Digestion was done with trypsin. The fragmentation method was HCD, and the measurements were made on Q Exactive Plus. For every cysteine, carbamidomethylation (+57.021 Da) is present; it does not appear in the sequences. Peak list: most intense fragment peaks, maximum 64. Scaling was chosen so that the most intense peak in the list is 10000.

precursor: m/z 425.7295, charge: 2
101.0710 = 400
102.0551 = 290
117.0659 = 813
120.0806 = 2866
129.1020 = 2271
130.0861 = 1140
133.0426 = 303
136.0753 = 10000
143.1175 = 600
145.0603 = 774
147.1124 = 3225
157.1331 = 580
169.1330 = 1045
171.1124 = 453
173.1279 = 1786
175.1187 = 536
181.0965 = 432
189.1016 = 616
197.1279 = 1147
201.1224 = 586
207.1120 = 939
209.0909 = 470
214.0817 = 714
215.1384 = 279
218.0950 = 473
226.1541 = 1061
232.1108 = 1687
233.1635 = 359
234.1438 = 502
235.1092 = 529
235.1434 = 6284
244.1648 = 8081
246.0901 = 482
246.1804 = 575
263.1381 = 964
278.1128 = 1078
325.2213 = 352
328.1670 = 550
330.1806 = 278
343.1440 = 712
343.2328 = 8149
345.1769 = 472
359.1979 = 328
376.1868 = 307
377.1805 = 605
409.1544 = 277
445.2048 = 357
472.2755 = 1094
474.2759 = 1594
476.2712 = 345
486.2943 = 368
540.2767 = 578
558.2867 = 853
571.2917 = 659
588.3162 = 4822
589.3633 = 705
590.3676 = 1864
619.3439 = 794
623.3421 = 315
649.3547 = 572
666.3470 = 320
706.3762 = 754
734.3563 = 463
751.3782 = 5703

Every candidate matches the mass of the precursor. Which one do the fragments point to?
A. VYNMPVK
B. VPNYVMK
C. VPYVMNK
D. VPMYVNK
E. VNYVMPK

Choice A (VYNMPVK).

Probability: 99%
Explained peaks:
ion	m/z
y1	147.11
y2	246.18
y3	343.23
y4	474.28
y5	588.32
y6	751.38
b2	263.14
b3	377.18
y1-H2O	129.10
y1-NH3	130.09
y3-H2O	325.22
y5-NH3	571.29
y6-NH3	734.36
a2	235.14
internal-PV-CO	169.13
internal-PV	197.13
internal-NM-CO	218.10
internal-NM	246.09
internal-YN	278.11
internal-MPV	328.17
internal-NMP	343.14
internal-YNM	409.15
immonium Y	136.08